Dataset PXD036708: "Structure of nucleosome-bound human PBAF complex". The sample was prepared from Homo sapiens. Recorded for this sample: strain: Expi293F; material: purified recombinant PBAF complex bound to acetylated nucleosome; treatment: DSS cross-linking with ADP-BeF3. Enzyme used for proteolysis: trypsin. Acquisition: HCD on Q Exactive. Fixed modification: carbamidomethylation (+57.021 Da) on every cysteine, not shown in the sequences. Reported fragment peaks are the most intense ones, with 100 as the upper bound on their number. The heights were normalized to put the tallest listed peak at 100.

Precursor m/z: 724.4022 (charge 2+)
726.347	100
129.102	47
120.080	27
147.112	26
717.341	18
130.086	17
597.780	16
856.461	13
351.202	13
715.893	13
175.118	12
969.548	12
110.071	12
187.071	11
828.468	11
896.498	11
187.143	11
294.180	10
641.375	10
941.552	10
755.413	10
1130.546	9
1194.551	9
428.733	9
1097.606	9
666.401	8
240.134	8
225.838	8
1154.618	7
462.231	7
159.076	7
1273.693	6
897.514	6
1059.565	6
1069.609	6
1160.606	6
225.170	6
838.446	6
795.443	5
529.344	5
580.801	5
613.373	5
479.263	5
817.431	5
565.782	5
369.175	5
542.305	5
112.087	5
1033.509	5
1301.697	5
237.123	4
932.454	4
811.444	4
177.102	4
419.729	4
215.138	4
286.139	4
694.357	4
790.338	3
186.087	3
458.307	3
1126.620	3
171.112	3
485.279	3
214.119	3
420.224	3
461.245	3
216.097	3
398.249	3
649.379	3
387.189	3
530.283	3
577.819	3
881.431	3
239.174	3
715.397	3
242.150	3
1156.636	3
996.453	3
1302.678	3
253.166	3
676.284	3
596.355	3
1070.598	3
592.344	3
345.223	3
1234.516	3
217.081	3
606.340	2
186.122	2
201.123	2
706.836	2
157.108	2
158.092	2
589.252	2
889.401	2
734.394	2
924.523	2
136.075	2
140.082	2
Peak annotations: Imm-R-NH3 at 112.087; Imm-F at 120.080; y1-H2O at 129.102; y1-NH3 at 130.086; y1 at 147.112; b2-NH3 at 253.166; y2 at 294.180; y3 at 351.202; b3 at 398.249; b8-H2O(2+) at 419.729; b8-NH3(2+) at 420.224; b8(2+) at 428.733; y4-NH3 at 462.231; y4 at 479.263; b4 at 485.279; b5 at 542.305; b11(2+) at 577.819; y11-H2O(2+) at 580.801; y5 at 592.344; a6 at 613.373; b6 at 641.375; precursor-H2O(2+) at 715.397; precursor-NH3(2+) at 715.893; b7 at 755.413; a8 at 828.468; b8-H2O at 838.446; b8 at 856.461; a9 at 941.552; b9 at 969.548; a10 at 1069.609; b10 at 1097.606; b11 at 1154.618; y11-H2O at 1160.606; y12-H2O at 1273.693; b12 at 1301.697
Best candidate: RLQSGVNTLQGFK
How sure: confident, 99%
Modified residues: none | Molecular formula: C63H106N20O19 | Error: -3.1 ppm | Share of listed intensity explained: 44% | Bonds covered: 10 of 12 | Source protein: Bromodomain-containing protein 7 (BRD7, Q9NPI1) | Location: 377-389 | Species: Homo sapiens | Peptide ends: one end was not made by the enzyme | Order not shown by the fragments: R1-Q3